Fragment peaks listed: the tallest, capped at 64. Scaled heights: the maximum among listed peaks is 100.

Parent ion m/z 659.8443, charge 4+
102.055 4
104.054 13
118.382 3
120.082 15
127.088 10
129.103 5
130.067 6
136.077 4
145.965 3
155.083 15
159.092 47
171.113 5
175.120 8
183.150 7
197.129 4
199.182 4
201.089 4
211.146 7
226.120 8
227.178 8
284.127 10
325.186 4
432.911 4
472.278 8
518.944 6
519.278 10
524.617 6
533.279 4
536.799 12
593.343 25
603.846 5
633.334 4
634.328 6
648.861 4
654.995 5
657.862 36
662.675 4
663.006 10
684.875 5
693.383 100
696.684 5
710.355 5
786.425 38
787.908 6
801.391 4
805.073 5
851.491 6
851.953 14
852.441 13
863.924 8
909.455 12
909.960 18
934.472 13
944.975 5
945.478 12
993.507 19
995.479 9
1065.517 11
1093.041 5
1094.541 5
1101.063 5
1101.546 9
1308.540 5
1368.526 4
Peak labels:
693.383 → y12++
159.092 → W immonium
786.425 → y13++
657.862 → y11++
593.343 → y10++
993.507 → y17++
909.960 → y15++ M+1
155.083 → b2
851.953 → y14++
104.054 → M immonium
934.472 → b10
536.799 → y9++
909.455 → y15++
1065.517 → b11
127.088 → a2
284.127 → PAD internal
995.479 → b19-NH3++
175.120 → y1
226.120 → b3
472.278 → y8++
183.150 → PL-CO internal
211.146 → PL internal
634.328 → b7-NH3
524.617 → y13+++
944.975 → y16++
684.875 → y12-NH3++
1101.063 → y19++
648.861 → y11-H2O++
533.279 → b6-NH3
201.089 → AE internal
662.675 → y17+++
633.334 → b7-H2O
102.055 → E immonium
Top hit: GPAPLNTPADMWAELENAKGEIRR
Confidence in the match: 99%
Also possible: -
Calculated mass: 2635.3177 Da; Precursor mass error: +11.5 ppm; Share of listed intensity explained: 72%

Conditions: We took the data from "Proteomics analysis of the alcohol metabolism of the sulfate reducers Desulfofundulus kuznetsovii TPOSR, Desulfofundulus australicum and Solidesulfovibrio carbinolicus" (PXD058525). The sample: material: cells; genotype: wild type; treatment: electron donor: methanol; dose: 20 mM; medium: sulfate basal medium with cobalt and vitamin B12; time: mid-exponential phase. Proteins were subjected to digestion with trypsin. Spectra from Orbitrap Exploris 480, fragmentation method HCD.